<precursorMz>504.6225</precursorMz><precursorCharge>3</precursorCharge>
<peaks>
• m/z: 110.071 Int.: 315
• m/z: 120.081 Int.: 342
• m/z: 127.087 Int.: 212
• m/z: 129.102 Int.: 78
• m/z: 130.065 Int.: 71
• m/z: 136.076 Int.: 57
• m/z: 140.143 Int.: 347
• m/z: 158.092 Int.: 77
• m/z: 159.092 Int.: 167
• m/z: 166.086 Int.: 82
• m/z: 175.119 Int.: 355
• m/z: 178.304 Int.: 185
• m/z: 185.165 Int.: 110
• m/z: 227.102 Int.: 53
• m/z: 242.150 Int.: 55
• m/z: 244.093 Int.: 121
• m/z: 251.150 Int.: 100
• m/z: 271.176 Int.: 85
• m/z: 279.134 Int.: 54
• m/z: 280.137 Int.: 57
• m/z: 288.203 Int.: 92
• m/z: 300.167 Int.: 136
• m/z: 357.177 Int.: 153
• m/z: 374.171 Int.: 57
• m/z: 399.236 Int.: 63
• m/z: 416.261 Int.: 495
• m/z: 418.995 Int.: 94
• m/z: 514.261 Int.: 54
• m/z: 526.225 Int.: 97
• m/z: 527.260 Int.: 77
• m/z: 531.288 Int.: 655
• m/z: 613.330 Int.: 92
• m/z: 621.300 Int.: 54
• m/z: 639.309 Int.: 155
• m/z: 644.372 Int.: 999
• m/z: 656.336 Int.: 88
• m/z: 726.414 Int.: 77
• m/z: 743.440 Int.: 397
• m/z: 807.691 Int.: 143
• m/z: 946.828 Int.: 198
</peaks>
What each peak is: 175.119 (y1), 288.203 (y2), 416.261 (y3), 531.288 (y4), 644.372 (y5), 743.440 (y6), 300.167 (b3), 656.336 (b7), 158.092 (y1-NH3), 271.176 (y2-NH3), 399.236 (y3-NH3), 514.261 (y4-NH3), 726.414 (y6-NH3), 639.309 (b7-NH3), 242.150 (internal QL), 244.093 (internal DQ), 357.177 (internal LDQ)
Leading candidate: AGK(carb)IDAGLVLDQLR
Estimated probability: 80%
Alternative assignments: (carb)-AGKIDAGLVLDQLR (5%)
The fragments leave the site open.
Protein match: Myosin motor domain-containing protein (O3P69_018921, A0AAW0SHC1) | Location: 347-360 | Precursor neutral mass: 1510.846 Da

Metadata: Material from Scylla paramamosain was analysed. The enzyme used for digestion was trypsin. These are HCD spectra acquired on Orbitrap Fusion Lumos.